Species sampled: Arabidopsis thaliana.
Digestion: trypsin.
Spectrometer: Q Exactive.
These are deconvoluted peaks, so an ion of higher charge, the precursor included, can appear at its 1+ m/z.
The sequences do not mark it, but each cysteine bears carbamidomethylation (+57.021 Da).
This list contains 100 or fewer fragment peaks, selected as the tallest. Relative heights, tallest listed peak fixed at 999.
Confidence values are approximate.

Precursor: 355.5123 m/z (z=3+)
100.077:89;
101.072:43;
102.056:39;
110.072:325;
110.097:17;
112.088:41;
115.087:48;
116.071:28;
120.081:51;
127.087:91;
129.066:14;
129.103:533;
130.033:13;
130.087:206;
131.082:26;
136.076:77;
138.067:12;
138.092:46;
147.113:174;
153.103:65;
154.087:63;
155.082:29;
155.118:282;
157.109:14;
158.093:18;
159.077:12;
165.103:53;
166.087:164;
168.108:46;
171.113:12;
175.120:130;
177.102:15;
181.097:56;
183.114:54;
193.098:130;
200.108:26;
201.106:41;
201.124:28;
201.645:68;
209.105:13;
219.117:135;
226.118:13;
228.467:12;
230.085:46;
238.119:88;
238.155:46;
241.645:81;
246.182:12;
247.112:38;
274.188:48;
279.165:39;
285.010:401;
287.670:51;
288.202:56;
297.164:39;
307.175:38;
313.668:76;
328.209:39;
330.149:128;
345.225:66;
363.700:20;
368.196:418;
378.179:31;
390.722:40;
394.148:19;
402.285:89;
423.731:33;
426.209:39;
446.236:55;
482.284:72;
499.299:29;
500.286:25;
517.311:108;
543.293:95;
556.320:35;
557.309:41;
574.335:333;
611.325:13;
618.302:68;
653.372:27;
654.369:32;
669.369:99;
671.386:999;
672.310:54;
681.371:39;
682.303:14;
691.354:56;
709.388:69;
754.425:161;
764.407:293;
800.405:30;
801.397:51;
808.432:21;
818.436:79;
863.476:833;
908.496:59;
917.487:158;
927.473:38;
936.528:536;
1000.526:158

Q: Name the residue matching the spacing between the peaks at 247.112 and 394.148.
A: A gap of 147.036 fits methionine (M) with oxidation, residue mass 147.035.

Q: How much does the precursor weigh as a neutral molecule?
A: Result 1063.515 Da; calc: (m/z − 1.00728) × 3.

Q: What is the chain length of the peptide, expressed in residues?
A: Residue count: 9.

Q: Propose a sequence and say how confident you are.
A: M[Oxidation]VM[Oxidation]PGDRVK
Confidence: 99%

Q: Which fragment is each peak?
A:
| m/z | ion |
|---|---|
| 147.11 | y1 |
| 246.18 | y2 |
| 402.29 | y3 |
| 201.65 | y3++ |
| 517.31 | y4 |
| 574.34 | y5 |
| 287.67 | y5++ |
| 671.39 | y6 |
| 917.49 | y8 |
| 247.11 | b2 |
| 394.15 | b3 |
| 129.10 | y1-H2O |
| 130.09 | y1-NH3 |
| 499.30 | y4-H2O |
| 500.29 | y4-NH3 |
| 556.32 | y5-H2O |
| 557.31 | y5-NH3 |
| 653.37 | y6-H2O |
| 754.43 | y7-CH4SO |
| 800.41 | y7-H2O |
| 801.40 | y7-NH3 |
| 183.11 | b2-CH4SO |
| 330.15 | b3-CH4SO |
| 219.12 | a2 |
| 426.21 | internal PGDR |
| 112.09 | Imm-R-NH3 |

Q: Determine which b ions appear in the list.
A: b2 and b3.

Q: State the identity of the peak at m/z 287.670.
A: mz=287.670; ion=y5++; description=the last 5 residues (GDRVK), charge 2+